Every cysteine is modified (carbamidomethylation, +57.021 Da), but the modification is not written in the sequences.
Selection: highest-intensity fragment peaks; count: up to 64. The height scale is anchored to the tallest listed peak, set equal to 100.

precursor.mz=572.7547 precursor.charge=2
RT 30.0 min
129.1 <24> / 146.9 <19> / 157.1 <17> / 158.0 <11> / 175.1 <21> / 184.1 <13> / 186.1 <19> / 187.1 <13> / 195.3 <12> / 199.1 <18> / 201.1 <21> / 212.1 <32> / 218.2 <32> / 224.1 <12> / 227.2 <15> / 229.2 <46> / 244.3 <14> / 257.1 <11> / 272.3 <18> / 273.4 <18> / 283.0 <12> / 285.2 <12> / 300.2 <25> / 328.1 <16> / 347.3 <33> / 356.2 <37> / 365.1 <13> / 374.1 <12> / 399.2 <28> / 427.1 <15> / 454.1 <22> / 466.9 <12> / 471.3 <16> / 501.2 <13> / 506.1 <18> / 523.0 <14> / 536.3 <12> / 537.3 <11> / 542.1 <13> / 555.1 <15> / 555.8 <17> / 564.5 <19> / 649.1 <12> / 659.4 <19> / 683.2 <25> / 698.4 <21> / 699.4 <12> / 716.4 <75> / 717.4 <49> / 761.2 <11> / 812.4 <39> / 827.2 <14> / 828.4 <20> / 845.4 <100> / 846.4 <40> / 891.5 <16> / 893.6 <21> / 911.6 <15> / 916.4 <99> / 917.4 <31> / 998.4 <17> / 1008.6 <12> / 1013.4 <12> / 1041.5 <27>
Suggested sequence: NNAEGSSFYR
Posterior probability: 0.99
Modified residues: none
Molecular formula: C48H69N15O18
Theoretical neutral mass: 1143.4945 Da
Explained intensity: 40%
Backbone bonds with an ion: 5 of 9
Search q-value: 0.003
Ion assignments:
y1-H2O: 157.1
y1: 175.1
a2: 201.1
b2-NH3: 212.1
b2: 229.2
b3-NH3: 283.0
b3: 300.2
y5: 659.4
y6-H2O: 698.4
y6: 716.4
y7-NH3: 828.4
y7: 845.4
y7 isotope: 846.4
y8: 916.4
y8 isotope: 917.4

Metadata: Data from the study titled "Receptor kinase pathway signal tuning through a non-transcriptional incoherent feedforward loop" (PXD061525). The material is from Arabidopsis thaliana. Experimental condition: treatment: CLE45 peptide; material: roots; dose: 20 nM; time: 3 h treatment; extract: anti-GFP immunoprecipitate, gel lane 15-250 kDa. Digestion was done with trypsin. Data acquired on Orbitrap Fusion. Fragment m/z values are accurate only to about 0.5.